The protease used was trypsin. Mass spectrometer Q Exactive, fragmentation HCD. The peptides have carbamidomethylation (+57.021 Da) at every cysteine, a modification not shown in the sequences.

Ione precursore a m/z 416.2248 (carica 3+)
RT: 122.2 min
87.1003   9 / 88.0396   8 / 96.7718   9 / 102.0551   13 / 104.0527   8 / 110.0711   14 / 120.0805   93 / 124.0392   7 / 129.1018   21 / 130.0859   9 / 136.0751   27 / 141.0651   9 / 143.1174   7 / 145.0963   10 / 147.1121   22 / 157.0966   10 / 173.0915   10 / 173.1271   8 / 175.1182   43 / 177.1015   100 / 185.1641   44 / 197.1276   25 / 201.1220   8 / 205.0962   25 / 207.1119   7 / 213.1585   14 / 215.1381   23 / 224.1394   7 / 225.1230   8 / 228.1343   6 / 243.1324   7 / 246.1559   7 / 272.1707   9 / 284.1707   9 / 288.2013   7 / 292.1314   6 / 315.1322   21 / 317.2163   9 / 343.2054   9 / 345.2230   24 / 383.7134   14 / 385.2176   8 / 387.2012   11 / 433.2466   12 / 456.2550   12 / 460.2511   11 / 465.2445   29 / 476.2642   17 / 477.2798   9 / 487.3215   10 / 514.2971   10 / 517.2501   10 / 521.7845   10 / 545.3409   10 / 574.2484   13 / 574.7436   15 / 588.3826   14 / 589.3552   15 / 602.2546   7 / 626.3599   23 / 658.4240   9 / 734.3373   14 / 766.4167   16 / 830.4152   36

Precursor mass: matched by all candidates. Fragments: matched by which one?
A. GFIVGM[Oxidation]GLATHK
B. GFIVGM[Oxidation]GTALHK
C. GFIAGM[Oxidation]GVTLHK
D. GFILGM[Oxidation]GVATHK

Option A. b and y ions matched to peaks: 10 for A, 8 for B, 5 for C and 7 for D.

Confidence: 0.99
Identified fragments: immonium M (104.05) | immonium H (110.07) | immonium F (120.08) | y1-H2O+ (129.10) | y1-NH3+ (130.09) | y1+ (147.11) | a2+ (177.10) | b2+ (205.10) | y2+ (284.17) | y3+ (385.22) | y7++ (387.20) | y9-CH4SO++ (433.25) | y4+ (456.26) | y9++ (465.24) | y10++ (521.78) | y6+ (626.36) | y8-CH4SO+ (766.42) | y8+ (830.42)